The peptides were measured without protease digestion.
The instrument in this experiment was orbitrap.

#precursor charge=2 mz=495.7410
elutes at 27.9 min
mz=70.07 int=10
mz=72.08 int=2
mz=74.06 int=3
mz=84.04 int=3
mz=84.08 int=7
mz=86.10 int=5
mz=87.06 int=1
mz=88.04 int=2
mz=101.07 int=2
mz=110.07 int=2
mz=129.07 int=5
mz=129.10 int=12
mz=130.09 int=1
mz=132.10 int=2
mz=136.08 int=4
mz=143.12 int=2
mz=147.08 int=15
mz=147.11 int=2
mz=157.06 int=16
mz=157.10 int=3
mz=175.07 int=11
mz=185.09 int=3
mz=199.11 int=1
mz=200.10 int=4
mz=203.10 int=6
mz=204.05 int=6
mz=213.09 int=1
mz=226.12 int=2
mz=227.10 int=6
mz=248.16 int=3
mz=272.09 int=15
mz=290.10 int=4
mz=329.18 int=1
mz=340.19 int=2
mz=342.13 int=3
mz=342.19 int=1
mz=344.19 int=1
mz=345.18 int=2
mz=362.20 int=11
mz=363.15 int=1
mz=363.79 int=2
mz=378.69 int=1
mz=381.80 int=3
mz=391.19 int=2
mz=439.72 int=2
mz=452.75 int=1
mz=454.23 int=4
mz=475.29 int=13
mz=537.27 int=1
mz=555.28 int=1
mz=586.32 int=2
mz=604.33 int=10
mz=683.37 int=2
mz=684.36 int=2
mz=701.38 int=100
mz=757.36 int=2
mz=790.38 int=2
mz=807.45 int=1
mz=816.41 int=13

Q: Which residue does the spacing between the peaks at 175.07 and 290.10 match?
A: Difference 115.03, in line with aspartate (D) (residue mass 115.03).

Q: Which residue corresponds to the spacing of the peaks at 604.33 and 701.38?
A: The spacing comes out at 97.05. That corresponds to proline (P), residue mass 97.05.

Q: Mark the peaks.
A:
- 147.11: y1
- 248.16: y2
- 362.20: y3
- 475.29: y4
- 604.33: y5
- 701.38: y6
- 816.41: y7
- 175.07: b2
- 290.10: b3
- 129.10: y1-H2O
- 130.09: y1-NH3
- 344.19: y3-H2O
- 345.18: y3-NH3
- 586.32: y5-H2O
- 683.37: y6-H2O
- 684.36: y6-NH3
- 342.19: y6-H2O^2+
- 157.06: b2-H2O
- 272.09: b3-H2O
- 147.08: a2
- 185.09: internal-DP-CO
- 199.11: internal-PE-CO
- 213.09: internal-DP
- 227.10: internal-PE
- 329.18: internal-INT
- 340.19: internal-PEI
- 342.13: internal-DPE
- 454.23: internal-PEIN
- 555.28: internal-PEINT
- 70.07: imm. P
- 74.06: imm. T
- 84.04: imm. E-H2O
- 84.08: imm. K-NH3
- 86.10: imm. L/I
- 87.06: imm. N
- 88.04: imm. D

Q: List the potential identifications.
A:
1. SSDPEINTK, probability 99%

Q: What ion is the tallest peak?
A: It is y6 at m/z 701.38: the last 6 residues (PEINTK), charge 1+.

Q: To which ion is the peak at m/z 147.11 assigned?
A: m/z 147.11 represents y1, namely the last residue (K), charge 1+.